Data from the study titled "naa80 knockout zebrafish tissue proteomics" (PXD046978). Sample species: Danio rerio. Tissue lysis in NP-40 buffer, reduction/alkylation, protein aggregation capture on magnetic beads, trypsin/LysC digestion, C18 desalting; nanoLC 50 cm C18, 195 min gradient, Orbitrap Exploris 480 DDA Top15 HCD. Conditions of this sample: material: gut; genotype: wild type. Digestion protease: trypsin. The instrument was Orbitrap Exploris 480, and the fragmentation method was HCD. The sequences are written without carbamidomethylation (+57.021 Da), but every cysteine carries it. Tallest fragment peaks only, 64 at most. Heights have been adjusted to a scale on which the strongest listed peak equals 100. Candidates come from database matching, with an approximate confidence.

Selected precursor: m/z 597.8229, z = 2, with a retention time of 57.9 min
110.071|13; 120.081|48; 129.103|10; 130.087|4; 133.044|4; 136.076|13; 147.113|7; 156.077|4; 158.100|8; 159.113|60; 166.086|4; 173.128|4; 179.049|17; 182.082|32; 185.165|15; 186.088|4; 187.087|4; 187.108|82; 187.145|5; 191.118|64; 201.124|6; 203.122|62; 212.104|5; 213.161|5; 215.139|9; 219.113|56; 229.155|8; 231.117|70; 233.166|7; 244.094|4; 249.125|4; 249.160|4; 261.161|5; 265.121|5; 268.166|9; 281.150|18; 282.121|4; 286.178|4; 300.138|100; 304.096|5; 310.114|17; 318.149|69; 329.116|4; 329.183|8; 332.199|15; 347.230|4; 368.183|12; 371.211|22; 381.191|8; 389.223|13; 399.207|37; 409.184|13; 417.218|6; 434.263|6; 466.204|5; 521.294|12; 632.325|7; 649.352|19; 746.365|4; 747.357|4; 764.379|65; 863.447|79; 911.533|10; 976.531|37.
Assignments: 147.113 y1 +K, 347.230 y3 +SI, 434.263 y4 +S, 521.294 y5 +S, 649.352 y6 +Q, 764.379 y7 +D, 863.447 y8 +V, 976.531 y9 +I, 219.113 b2 +AF, 332.199 b3 +I, 129.103 y1-H2O, 130.087 y1-NH3, 632.325 y6-NH3, 746.365 y7-H2O, 747.357 y7-NH3, 191.118 a2, 120.081 Imm-F
Possible identities:
* AFIVDQSSSIK (prob. 99%)
Modified residues: none
Formula: C53H87N13O18
Precursor mass error: +1.7 ppm
Share of listed intensity explained: 35%
Bonds covered: 8 of 10
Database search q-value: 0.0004
Protein match: Collagen alpha-6(VI) chain isoform X1 (LOC100535278, A0AC58H351)
Observed mass: 1193.631 Da